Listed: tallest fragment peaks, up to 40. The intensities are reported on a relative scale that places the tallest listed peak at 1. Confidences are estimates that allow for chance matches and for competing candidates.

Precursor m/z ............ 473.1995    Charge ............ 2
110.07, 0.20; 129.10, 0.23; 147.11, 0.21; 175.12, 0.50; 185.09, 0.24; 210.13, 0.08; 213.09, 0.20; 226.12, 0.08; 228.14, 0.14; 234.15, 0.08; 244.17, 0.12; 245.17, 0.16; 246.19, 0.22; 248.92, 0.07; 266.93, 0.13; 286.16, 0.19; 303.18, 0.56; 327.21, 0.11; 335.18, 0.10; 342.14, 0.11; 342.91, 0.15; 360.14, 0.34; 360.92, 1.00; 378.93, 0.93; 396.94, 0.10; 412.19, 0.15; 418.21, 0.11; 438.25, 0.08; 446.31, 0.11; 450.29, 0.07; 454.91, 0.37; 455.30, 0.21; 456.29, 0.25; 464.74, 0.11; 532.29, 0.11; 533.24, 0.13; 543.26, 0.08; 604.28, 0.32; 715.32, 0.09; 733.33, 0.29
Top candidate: DPEADDQR, probability 99%
Modifications: none | Molecular formula: C36H56N12O18 | Backbone bonds with an ion: 6 of 7 | Protein's organism: Drosophila melanogaster | Precursor neutral mass: 944.384 Da | Order taken from the database: D1-P2
Peaks accounted for: 303.18 y2 | 175.12 y1 | 604.28 y5 | 733.33 y6 | 185.09 a2 | 213.09 b2 | 286.16 y2-NH3 | 533.24 y4 | 342.14 b3 | 418.21 y3 | 715.32 y6-H2O

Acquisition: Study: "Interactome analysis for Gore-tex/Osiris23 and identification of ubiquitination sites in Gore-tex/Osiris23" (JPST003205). Sample from Drosophila melanogaster. Conditions of this sample: strain: Schneider 2 (S2) cells; material: cultured cells; medium: Sf-900II serum-free medium. Digestion was done with trypsin.